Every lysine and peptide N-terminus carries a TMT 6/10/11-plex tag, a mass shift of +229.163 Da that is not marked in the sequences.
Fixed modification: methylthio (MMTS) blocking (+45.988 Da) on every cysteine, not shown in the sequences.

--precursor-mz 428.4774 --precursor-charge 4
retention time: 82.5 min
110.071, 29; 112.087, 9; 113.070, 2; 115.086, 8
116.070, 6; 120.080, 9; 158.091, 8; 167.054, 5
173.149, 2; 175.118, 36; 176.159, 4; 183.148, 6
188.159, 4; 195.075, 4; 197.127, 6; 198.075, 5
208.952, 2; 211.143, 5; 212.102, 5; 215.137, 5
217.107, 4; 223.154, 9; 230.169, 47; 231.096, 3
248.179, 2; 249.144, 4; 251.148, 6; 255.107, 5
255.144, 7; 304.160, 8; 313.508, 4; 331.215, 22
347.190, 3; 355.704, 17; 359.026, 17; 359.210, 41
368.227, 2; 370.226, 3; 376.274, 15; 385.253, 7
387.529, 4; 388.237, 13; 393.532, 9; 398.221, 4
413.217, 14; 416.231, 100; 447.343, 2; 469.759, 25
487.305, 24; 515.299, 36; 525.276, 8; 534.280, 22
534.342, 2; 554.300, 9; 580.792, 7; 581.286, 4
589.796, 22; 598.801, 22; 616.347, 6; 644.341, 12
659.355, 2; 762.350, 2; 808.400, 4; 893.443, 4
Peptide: EGVEEIDRHIER [99%]
Modified residues: only the fixed ones
Formula: C69[13C]4H120N21[15N]O25
Precursor error: -5.5 ppm
Explained intensity: 76%
Bonds covered: 10 of 11
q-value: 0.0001
Protein: Pre-mRNA-splicing factor 38B (Prpf38b, Q6AXY7)
Position in protein: 246-257
Protein's organism: Rattus norvegicus
Residues the ladder does not order: H9-I10
Annotation: 110.07 -> imm H, 112.09 -> imm R-NH3, 158.09 -> y1-NH3, 175.12 -> y1, 223.15 -> internal-HI-CO, 230.17 -> intact tag, 251.15 -> internal-HI, 304.16 -> y2, 313.51 -> y7+++, 331.22 -> a1, 347.19 -> y5-NH3++, 355.70 -> y5++, 359.21 -> b1, 388.24 -> a2, 398.22 -> b2-H2O, 413.22 -> y6++, 416.23 -> b2, 469.76 -> y7++, 487.31 -> a3, 515.30 -> b3, 525.28 -> y8-H2O++, 534.28 -> y8++, 554.30 -> y4, 589.80 -> y9-H2O++, 598.80 -> y9++, 616.35 -> a4, 644.34 -> b4, 808.40 -> y6-NH3

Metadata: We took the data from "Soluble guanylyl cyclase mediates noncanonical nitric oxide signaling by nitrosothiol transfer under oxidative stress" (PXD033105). The study's record names Mus musculus and Rattus norvegicus. Enzyme: trypsin. Source instrument: Q Exactive HF.